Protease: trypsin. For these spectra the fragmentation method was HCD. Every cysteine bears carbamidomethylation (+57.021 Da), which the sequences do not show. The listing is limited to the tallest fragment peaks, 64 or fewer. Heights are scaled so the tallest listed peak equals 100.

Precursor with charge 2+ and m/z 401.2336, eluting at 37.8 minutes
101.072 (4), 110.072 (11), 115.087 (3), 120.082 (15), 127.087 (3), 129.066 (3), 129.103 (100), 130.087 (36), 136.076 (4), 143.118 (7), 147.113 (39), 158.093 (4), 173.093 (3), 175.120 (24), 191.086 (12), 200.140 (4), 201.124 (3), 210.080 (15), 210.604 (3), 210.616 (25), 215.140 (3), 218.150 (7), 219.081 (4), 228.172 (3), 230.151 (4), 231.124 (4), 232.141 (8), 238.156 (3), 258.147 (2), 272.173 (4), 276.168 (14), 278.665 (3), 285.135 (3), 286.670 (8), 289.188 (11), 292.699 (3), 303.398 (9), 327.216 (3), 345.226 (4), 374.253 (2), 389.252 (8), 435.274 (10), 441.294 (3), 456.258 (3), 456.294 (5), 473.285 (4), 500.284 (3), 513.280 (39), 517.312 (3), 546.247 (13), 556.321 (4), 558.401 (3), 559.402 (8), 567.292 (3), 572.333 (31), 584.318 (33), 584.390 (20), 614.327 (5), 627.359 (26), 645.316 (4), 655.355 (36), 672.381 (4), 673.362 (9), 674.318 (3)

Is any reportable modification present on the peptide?
No, there is none to report.

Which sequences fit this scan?
GLRADAAK
Chance of being right: 95%

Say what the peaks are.
129.103 [y(1)-H2O], 130.087 [y(1)-NH3], 143.118 [a(2)], 147.113 [y(1)], 200.140 [y(2)-H2O], 201.124 [y(2)-NH3], 218.150 [y(2)], 289.188 [y(3)], 327.216 [b(3)], 456.258 [LRAD internal], 513.280 [b(5)], 556.321 [a(6)], 567.292 [b(6)-NH3], 584.318 [b(6)], 614.327 [y(6)-NH3], 627.359 [a(7)], 655.355 [b(7)]

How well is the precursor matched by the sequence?
Calculated m/z: 401.2325; error: +2.7 ppm.